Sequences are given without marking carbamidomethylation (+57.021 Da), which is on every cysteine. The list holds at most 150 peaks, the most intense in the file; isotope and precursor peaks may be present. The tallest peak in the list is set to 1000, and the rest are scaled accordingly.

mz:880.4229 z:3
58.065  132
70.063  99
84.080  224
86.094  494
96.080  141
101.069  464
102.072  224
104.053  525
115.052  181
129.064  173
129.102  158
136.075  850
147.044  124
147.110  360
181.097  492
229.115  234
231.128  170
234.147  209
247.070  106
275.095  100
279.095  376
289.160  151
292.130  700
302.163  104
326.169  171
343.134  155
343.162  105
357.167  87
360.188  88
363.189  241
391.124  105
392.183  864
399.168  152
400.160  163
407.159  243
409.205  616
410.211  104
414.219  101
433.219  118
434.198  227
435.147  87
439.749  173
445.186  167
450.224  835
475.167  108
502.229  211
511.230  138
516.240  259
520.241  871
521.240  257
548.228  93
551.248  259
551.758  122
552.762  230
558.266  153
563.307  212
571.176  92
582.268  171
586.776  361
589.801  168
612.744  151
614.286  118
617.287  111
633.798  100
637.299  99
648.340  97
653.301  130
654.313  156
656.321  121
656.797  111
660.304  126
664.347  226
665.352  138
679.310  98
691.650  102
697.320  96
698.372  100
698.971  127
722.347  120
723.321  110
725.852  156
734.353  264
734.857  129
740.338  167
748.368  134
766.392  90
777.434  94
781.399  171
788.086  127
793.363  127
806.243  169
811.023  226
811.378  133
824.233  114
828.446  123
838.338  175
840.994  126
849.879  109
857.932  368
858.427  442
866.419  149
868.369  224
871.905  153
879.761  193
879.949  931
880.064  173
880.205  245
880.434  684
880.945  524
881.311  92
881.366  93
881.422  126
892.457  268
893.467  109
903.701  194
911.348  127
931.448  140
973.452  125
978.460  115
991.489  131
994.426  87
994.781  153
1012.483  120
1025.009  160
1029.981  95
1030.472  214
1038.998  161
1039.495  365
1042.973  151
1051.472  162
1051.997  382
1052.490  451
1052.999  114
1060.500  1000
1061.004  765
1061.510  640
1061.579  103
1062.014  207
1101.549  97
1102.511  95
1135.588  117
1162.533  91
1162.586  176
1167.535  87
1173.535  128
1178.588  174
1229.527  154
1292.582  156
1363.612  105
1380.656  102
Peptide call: IDYQPPGAMGAASAMDK[Carbamyl]DITLSESK
Confidence: 0.85
Mods: carbamylation on K17
Elemental formula: C111H179N29O41S2
Calculated monoisotopic mass: 2638.2255 Da
Bond coverage: 17 of 24
Order not fixed by the main ion series: I1-D2, P6-M9, A14-M15, D16-K17
Assignments: 147.110 is y1, 234.147 is y2, 363.189 is y3, 450.224 is y4, 563.307 is y5, 664.347 is y6, 777.434 is y7, 892.457 is y8, 1178.588 is y10, 589.801 is y10++, 1380.656 is y12, 734.353 is y13++, 1060.500 is y21++, 229.115 is b2, 392.183 is b3, 520.241 is b4, 617.287 is b5, 973.452 is b9, 1030.472 is b10, 129.102 is y1-H2O, 1292.582 is y11-NH3, 725.852 is y13-NH3++, 1051.997 is y21-NH3++, 502.229 is b4-H2O, 697.320 is b6-NH3, 1029.981 is b20-H2O++, 407.159 is DYQ internal, 70.063 is Imm-P, 84.080 is Imm-K-NH3, 86.094 is Imm-L/I, 104.053 is Imm-M, 136.075 is Imm-Y, 521.240 is b4 isotope, 665.352 is y6 isotope, 734.857 is y13++ isotope, 893.467 is y8 isotope, 1052.490 is y21-NH3++ isotope, 1052.999 is y21-NH3++ 2nd isotope, 1061.004 is y21++ isotope, 1061.510 is y21++ 2nd isotope, 1062.014 is y21++ 3rd isotope

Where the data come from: The origin of the sample is Haloferax mediterranei ATCC 33500. Experimental condition: strain: R-4 (ATCC 33500); material: membrane fraction (detergent micelles); genotype: wild type; treatment: anaerobic with 50 mM nitrate (denitrifying); time: 6 days anaerobic incubation; medium: 20% salt water with 0.5% yeast extract; extract: Triton X-100 solubilised membrane proteins; method: reversed-phase peptide LC, positive ESI QTOF, Auto MS/MS. The proteins underwent trypsin digestion. The fragmentation method was CID.